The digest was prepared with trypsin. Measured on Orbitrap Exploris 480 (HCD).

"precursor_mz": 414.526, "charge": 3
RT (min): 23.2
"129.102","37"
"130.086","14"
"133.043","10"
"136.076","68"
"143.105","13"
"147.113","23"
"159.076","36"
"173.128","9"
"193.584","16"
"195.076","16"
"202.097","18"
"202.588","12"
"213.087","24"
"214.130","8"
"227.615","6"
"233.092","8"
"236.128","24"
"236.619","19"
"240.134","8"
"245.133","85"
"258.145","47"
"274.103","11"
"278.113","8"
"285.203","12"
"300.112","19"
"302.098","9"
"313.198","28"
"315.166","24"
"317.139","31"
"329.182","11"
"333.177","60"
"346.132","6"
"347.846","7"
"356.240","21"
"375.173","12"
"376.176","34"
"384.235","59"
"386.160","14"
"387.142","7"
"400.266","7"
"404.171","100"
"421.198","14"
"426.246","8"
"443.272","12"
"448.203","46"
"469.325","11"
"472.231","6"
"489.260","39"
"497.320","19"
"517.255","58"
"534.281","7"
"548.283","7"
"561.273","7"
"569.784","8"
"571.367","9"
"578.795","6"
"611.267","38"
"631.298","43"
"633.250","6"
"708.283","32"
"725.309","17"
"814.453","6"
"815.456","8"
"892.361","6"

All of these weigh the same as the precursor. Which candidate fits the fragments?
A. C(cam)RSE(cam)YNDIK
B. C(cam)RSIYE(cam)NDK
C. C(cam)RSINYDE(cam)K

C; C(cam)RSINYDE(cam)K. Tally of matched b and y ions: 6 for A, 7 for B and 10 for C.

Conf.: probable
Peak assignments:
129.102,y1-H2O
130.086,y1-NH3
133.043,a1
136.076,imm Y
147.113,y1
193.584,b3-H2O++
202.588,b3++
274.103,internal DE(cam)-CO
278.113,internal NY
300.112,b2-NH3
302.098,internal DE(cam)
315.166,y2-H2O
317.139,b2
333.177,y2
376.176,a3
386.160,b3-H2O
387.142,b3-NH3
404.171,b3
448.203,y3
489.260,a4
517.255,b4
611.267,y4
631.298,b5
708.283,y5-NH3
725.309,y5
892.361,b7-NH3